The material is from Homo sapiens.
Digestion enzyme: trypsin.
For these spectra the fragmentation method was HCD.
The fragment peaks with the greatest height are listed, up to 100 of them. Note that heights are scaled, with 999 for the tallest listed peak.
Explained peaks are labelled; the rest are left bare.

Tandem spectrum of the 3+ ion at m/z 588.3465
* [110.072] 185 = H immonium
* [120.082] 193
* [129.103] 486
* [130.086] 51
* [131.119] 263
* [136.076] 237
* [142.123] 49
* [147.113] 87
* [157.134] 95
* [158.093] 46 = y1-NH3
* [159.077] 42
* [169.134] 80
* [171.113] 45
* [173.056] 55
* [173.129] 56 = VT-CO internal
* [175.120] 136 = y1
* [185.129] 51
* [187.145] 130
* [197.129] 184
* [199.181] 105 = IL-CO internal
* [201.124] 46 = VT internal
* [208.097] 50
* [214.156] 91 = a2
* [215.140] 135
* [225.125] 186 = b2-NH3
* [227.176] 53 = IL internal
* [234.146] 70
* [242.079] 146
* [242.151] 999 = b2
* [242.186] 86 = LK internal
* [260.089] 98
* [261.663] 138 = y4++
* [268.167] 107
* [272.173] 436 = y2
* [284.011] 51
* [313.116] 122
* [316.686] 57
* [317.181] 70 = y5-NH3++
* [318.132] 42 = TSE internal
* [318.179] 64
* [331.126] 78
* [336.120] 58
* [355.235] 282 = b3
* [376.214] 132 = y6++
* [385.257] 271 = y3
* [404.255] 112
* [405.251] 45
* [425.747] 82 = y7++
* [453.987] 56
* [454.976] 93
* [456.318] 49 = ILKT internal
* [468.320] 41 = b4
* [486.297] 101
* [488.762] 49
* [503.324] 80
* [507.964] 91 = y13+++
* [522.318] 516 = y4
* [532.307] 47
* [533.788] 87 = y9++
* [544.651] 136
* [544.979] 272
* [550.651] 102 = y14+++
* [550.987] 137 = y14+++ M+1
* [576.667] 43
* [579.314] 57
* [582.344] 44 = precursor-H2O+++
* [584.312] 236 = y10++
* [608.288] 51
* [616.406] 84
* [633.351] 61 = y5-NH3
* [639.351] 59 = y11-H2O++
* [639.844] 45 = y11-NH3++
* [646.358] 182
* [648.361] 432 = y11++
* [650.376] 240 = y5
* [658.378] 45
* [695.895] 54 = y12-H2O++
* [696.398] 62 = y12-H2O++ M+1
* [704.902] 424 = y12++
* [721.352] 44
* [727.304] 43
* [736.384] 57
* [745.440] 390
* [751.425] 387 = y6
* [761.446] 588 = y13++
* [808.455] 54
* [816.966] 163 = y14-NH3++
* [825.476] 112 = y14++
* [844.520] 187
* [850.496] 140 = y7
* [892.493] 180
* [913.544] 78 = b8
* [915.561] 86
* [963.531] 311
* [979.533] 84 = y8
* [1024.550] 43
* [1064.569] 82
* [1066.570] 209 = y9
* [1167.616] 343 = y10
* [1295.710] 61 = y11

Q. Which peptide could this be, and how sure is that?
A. IQILKTSEVTQHLPR
Match probability: 0.99